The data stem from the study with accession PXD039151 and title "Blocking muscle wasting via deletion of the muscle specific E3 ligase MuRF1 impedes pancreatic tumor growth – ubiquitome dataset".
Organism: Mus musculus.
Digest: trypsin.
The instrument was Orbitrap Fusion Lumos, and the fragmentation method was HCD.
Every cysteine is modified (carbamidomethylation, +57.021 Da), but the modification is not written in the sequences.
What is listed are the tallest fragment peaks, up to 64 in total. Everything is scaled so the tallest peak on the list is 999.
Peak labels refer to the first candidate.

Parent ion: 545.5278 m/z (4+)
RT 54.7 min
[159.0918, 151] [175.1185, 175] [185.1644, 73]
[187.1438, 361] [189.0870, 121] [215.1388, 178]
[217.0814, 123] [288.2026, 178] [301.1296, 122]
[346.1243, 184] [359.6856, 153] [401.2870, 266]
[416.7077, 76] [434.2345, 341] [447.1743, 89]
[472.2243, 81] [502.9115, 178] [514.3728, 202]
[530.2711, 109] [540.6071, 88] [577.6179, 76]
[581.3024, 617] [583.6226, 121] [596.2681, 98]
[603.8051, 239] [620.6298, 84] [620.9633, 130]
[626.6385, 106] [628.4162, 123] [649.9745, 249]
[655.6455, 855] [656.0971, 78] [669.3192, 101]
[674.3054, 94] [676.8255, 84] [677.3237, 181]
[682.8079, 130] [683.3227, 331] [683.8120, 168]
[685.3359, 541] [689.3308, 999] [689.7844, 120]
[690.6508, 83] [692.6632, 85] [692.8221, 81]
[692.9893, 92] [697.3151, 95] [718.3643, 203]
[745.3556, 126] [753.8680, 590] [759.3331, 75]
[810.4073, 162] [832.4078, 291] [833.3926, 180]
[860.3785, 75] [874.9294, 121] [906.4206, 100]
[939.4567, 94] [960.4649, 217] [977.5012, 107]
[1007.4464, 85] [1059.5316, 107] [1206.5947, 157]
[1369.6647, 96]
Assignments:
401.2870  y3
514.3728  y4
288.2026  y2
175.1185  y1
159.0918  Imm-W
682.8079  b11^2
628.4162  y5
674.3054  b11-NH3^2
185.1644  a2
Top hit: IVHHYFDHNSNWNLLIR at M+1 [0.40]; else IVHHYFDHN[Deamidated]SNWNLLIR [0.20]; else IVHHYFDHNSN[Deamidated]WNLLIR [0.15]
Precursor neutral mass: 2178.082 Da (M+1 peak)